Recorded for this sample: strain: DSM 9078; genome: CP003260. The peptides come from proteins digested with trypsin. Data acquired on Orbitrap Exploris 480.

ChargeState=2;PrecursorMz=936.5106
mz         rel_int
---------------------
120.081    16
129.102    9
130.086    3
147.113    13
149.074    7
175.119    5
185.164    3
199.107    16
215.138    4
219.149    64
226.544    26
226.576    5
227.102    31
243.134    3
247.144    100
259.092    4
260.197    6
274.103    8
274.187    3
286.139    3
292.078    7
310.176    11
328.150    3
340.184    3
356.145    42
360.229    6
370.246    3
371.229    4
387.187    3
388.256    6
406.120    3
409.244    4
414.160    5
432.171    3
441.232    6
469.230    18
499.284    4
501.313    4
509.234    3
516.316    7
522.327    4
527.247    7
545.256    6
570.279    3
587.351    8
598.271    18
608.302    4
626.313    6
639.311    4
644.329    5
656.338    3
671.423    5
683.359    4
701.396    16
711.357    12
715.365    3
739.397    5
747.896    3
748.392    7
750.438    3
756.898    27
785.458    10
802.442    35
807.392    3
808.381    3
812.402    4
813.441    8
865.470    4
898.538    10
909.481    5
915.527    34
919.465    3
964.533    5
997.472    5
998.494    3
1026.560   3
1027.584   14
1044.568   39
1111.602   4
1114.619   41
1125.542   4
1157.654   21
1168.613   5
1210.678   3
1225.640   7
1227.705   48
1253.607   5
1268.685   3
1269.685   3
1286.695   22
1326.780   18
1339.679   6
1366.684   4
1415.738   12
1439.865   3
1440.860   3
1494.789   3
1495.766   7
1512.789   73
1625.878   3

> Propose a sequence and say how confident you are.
{"FVIPEELELTNAQQIK": 0.99}

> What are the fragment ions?
b2 at 247.144 | y13 at 1512.789 | a2 at 219.149 | PEE internal at 356.145 | y9 at 1044.568 | y7 at 802.442 | y8 at 915.527 | PE internal at 227.102 | y13²⁺ at 756.898 | y11 at 1286.695 | y10 at 1157.654 | PEELE internal at 598.271 | IPEE internal at 469.230 | PE-CO internal at 199.107 | y6 at 701.396 | Imm-F at 120.081 | y1 at 147.113 | y12 at 1415.738 | PEELEL internal at 711.357 | y1-H2O at 129.102 | y5 at 587.351 | y14²⁺ at 813.441 | y13-NH3 at 1495.766 | y13-NH3²⁺ at 748.392 | y4 at 516.316 | b3 at 360.229 | y2 at 260.197 | y3 at 388.256 | b12-NH3 at 1339.679 | y4-NH3 at 499.284 | y3-NH3 at 371.229 | LT internal at 215.138 | EE internal at 259.092 | y11-H2O iso1 at 1269.685 | y1-NH3 at 130.086 | y13-H2O²⁺ at 747.896 | b6 at 715.365 | y9-H2O at 1026.560 | EL internal at 243.134 | y14 at 1625.878 | y3-H2O at 370.246 | y13-H2O at 1494.789 | y11-H2O at 1268.685 | IPE internal at 340.184

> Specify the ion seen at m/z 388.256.
Ion y3 is the peak at m/z 388.256: the last 3 residues (QIK), charge 1+.

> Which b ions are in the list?
b2, b3 and b6.